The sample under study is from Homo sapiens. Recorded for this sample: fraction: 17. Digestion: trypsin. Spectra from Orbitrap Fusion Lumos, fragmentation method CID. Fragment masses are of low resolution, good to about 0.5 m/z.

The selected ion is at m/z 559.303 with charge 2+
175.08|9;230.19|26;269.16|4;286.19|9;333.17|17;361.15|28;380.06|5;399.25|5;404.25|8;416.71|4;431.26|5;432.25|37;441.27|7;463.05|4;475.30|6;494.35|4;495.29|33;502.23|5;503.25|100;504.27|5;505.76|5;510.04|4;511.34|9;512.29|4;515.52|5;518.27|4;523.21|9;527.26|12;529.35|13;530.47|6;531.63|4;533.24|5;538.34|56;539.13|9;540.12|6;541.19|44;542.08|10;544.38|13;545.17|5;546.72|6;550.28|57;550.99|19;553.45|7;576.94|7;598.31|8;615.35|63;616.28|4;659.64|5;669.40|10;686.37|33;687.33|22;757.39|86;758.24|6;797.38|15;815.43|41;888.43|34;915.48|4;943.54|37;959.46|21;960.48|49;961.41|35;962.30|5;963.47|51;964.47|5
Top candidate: [TMT6plex]-MAAPSQQR
Confidence in the match: very strong
Monoisotopic mass: 1116.5913 Da
Explained intensity: 50%
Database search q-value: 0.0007
Source protein: Cytosolic iron-sulfur assembly component 3 (CIAO3, Q9H6Q4)
Position in protein: 103-110
Organism: Homo sapiens
Residues the ladder does not order: none
Peak assignments: 175.08 = y1, 286.19 = y2-NH3, 333.17 = a1, 361.15 = b1, 404.25 = a2, 431.26 = y3, 432.25 = b2, 475.30 = a3, 503.25 = b3, 504.27 = b3 13C, 518.27 = y4, 550.28 = parent-H2O(2+), 598.31 = y5-NH3, 615.35 = y5, 616.28 = y5 13C, 669.40 = b5-H2O, 686.37 = y6, 757.39 = y7, 758.24 = y7 13C, 797.38 = b6-H2O, 815.43 = b6, 915.48 = a7, 943.54 = b7